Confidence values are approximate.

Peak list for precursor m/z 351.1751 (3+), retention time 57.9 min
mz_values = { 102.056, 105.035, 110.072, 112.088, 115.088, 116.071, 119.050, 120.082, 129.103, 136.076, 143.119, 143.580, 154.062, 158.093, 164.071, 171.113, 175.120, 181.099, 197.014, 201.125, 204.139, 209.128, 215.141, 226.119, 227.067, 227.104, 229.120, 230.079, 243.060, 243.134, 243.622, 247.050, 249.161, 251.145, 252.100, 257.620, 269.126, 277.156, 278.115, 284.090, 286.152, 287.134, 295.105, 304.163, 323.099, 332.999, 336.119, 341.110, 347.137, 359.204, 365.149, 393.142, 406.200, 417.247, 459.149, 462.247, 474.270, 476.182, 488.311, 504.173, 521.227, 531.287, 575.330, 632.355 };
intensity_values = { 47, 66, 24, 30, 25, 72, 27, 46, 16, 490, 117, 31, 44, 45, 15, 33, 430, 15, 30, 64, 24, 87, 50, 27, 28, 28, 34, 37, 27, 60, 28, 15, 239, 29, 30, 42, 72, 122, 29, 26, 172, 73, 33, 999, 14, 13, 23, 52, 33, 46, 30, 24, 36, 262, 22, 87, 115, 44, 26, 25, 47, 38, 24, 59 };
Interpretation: YLEDGGLER - very strong
PTMs: none
Calculated mass: 1050.4982 Da
Error: +5.0 ppm
Intensity explained: 71%
Bonds covered: 7 of 8
Protein match: Epoxide hydrolase 1 (EPHX1, P07099)
Observed mass: 1050.503 Da
Stretches of unproven order: Y1-L2
Fragment annotation: 102.056 is E immonium; 112.088 is R-NH3 immonium; 136.076 is Y immonium; 143.119 is internal-GL-CO; 143.580 is y2-H2O^2+; 158.093 is y1-NH3; 171.113 is internal-GL; 175.120 is y1; 209.128 is y3^2+; 215.141 is internal-LE-CO; 230.079 is internal-DGG; 243.134 is internal-LE; 249.161 is a2; 277.156 is b2; 286.152 is y2-H2O; 287.134 is y2-NH3; 304.163 is y2; 406.200 is b3; 417.247 is y3; 474.270 is y4; 521.227 is b4; 531.287 is y5

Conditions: Sample species: Homo sapiens. Sample conditions: method: Q Exactive, LC-MS/MS. Protein digestion was performed with trypsin. Ion dissociation was performed by HCD.